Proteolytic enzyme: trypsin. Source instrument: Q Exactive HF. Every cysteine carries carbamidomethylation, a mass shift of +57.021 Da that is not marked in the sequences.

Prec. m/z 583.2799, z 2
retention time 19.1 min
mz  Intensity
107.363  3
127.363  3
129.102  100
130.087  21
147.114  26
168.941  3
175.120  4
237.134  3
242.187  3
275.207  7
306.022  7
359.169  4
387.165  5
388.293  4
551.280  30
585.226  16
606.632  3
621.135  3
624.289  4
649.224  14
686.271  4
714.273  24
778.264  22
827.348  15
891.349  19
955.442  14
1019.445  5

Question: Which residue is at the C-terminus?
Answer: K, that is, lysine.

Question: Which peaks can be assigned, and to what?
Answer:
129.10 → y1-H2O
551.28 → precursor-CH4SO(2+)
147.11 → y1
714.27 → b6-CH4SO
778.26 → b6
130.09 → y1-NH3
891.35 → b7
585.23 → b5-CH4SO
827.35 → b7-CH4SO
649.22 → b5
955.44 → b8-CH4SO
275.21 → y2
1019.45 → b8
387.17 → b3
359.17 → a3
388.29 → y3

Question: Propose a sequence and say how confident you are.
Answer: DRDM[+15.9949]DELKK
Chance of being right: 0.99

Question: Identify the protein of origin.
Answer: Sodium/potassium-transporting ATPase subunit alpha-1 (ATP1A1, P05023), residues 29 to 37.

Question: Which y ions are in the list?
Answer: y1, y2 and y3.

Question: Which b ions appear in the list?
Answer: b3, b5, b6, b7 and b8.